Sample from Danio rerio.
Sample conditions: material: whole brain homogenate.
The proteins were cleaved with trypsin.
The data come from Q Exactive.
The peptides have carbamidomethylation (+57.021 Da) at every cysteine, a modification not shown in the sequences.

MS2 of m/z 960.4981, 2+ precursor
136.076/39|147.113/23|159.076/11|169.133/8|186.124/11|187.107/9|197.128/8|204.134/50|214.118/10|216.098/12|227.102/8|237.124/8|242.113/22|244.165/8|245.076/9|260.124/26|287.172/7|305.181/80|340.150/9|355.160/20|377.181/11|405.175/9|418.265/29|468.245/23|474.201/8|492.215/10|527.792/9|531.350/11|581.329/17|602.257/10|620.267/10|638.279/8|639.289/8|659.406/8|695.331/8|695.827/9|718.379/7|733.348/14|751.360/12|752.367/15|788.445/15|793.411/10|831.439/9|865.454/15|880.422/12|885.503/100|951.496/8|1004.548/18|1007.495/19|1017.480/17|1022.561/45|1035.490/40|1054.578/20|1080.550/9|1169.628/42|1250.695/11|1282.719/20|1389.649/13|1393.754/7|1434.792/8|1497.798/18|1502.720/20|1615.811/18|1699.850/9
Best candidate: TGTYSQLFHPEQLITGK
Match confidence: 0.99
PTMs: none
Elemental formula: C87H134N22O27
Bonds covered: 14 of 16
Source protein: Tubulin, alpha 2 isoform X1 (tuba2, A0AC58GPU6)
Protein positions: 89-105
Species: Danio rerio
Neutral mass: 1918.982 Da
Annotated peaks:
* 885.503 = y(8)
* 305.181 = y(3)
* 204.134 = y(2)
* 1022.561 = y(9)
* 1169.628 = y(10)
* 1035.490 = b(9)
* 136.076 = imm. Y
* 418.265 = y(4)
* 260.124 = b(3)
* 147.113 = y(1)
* 468.245 = int(PEQL)
* 242.113 = b(3)-H2O
* 355.160 = int(PEQ)
* 1502.720 = b(13)
* 1282.719 = y(11)
* 1007.495 = a(9)
* 1615.811 = b(14)
* 1497.798 = y(13)
* 1004.548 = y(9)-H2O
* 581.329 = int(PEQLI)
* 1017.480 = b(9)-H2O
* 788.445 = y(7)
* 733.348 = b(7)-H2O
* 1389.649 = b(12)
* 880.422 = b(8)-H2O
* 216.098 = int(SQ)
* 751.360 = b(7)
* 531.350 = y(5)
* 159.076 = b(2)
* 186.124 = y(2)-H2O
* 620.267 = b(6)-H2O
* 405.175 = b(4)-H2O
* 695.827 = b(12)++ isotope
* 187.107 = y(2)-NH3
* 227.102 = int(PE)
* 695.331 = b(12)++
* 638.279 = b(6)
* 659.406 = y(6)
* 951.496 = precursor-H2O++
* 1393.754 = y(12)-NH3
* 287.172 = y(3)-H2O